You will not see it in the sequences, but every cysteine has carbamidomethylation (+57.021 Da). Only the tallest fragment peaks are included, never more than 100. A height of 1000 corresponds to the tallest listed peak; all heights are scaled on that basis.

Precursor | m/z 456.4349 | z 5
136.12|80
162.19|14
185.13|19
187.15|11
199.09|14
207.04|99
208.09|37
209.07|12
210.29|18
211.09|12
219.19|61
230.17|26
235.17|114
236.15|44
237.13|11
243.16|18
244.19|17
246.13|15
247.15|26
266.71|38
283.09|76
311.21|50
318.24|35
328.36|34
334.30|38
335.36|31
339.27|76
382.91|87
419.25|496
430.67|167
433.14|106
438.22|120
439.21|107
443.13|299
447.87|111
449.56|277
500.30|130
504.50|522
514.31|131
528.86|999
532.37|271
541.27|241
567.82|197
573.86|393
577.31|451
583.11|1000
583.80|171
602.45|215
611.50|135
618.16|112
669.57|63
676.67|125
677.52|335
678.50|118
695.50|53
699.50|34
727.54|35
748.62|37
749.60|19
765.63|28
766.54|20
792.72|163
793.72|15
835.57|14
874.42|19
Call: VFHRDDDTKLIDQYLTNGK
Match probability: 99%
Competing matches: none in contention
PTMs: none; Precursor error: -0.4 ppm; Cleavages seen: 8 of 18; Observed mass: 2277.138 Da; Order not shown by the fragments: V1-F2, H3-D5, T8-I11, D12-Q13, N17-K19
Peak labels: imm Y at 136.12 | a2 at 219.19 | b2 at 247.15 | y5^2 at 266.71 | y3 at 318.24 | b5^2 at 328.36 | y4 at 419.25 | b7^2 at 443.13 | b11^3 at 447.87 | y5-18 at 514.31 | b13^3 at 528.86 | y5 at 532.37 | y10-18^2 at 573.86 | y10^2 or b14^3 at 583.11 | y6 at 695.50 | b13^2 at 792.72

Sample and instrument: The sample is from Staphylococcus aureus subsp. aureus str. Newman. Sample conditions: strain: Newman; material: cells; medium: chemically defined medium without methionine; treatment: methionine addition after methionine deprivation; dose: 10 mM methionine. Proteolysis was carried out with trypsin. Fragment masses are of low resolution, good to about 0.5 m/z.